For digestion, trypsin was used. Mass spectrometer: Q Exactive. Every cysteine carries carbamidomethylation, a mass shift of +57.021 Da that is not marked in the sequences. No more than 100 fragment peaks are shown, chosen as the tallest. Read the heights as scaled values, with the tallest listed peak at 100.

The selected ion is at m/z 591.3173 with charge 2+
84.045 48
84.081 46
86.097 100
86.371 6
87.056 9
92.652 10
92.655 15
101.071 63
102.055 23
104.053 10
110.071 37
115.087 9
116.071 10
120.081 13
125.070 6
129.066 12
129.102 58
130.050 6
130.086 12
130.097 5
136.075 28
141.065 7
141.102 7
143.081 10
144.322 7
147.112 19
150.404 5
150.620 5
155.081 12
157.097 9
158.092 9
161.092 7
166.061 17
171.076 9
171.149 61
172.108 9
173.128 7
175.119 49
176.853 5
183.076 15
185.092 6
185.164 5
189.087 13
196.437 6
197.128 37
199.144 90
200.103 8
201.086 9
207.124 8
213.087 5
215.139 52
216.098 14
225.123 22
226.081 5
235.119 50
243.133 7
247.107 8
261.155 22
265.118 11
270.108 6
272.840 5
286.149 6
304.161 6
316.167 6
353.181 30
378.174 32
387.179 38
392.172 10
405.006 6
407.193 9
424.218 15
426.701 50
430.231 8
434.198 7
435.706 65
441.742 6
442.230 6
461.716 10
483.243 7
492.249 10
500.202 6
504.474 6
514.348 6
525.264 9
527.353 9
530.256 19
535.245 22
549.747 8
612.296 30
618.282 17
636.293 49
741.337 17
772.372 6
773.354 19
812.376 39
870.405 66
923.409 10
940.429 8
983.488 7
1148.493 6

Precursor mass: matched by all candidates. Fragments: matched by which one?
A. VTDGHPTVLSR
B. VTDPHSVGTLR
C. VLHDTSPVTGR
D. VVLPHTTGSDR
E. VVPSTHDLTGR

D fits best. b and y ions matched to peaks: 1 for A, 1 for B, 1 for C, 11 for D and 4 for E.

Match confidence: firm, 99%
Annotated peaks: y1 at 175.119 | y4 at 434.198 | y5 at 535.245 | y6 at 636.293 | y7 at 773.354 | y7 2+ at 387.179 | y8 at 870.405 | y8 2+ at 435.706 | y9 at 983.488 | y9 2+ at 492.249 | b2 at 199.144 | y1-NH3 at 158.092 | y6-H2O at 618.282 | y7-H2O 2+ at 378.174 | y8-H2O 2+ at 426.701 | y9-H2O 2+ at 483.243 | a2 at 171.149 | Imm-L/I at 86.097 | Imm-H at 110.071
Likely interfering peptide: ELQAESTYNK (2+, m/z 591.79): y1 at 147.112 | b2 at 243.133 | y2 at 261.155 | y3 at 424.218 | b4 at 442.230 | y4 at 525.264 | y5 at 612.296 | y6 at 741.337 | y7 at 812.376 | y8 at 940.429